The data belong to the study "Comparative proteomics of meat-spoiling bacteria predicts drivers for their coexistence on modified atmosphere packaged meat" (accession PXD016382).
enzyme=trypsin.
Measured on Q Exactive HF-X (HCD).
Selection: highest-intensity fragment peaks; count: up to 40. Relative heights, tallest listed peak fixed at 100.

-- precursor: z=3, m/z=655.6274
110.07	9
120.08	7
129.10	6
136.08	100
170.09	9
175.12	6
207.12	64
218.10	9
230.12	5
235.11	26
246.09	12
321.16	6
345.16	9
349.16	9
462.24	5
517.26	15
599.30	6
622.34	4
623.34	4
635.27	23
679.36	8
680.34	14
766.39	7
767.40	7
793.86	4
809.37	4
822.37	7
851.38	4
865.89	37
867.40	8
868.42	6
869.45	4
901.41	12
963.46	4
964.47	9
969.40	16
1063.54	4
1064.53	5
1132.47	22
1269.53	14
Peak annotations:
- 110.07: immonium H
- 120.08: immonium F
- 136.08: immonium Y
- 175.12: y1
- 207.12: a2
- 218.10: int. NM-CO
- 235.11: b2
- 246.09: int. NM
- 349.16: int. SGGF
- 517.26: y4
- 635.27: y9^2+
- 793.86: y12^2+
- 809.37: y6
- 822.37: y13^2+
- 865.89: y14^2+
- 901.41: y15^2+
- 969.40: y7
- 1132.47: y8
- 1269.53: y9
First choice: YASGGFIHYC[+57.0215]EYPNMR
Estimated confidence: 99%
Precursor error: +13.1 ppm
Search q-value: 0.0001
Precursor neutral mass: 1963.860 Da
Stretches of unproven order: G5-I7, E11-Y12, P13-M15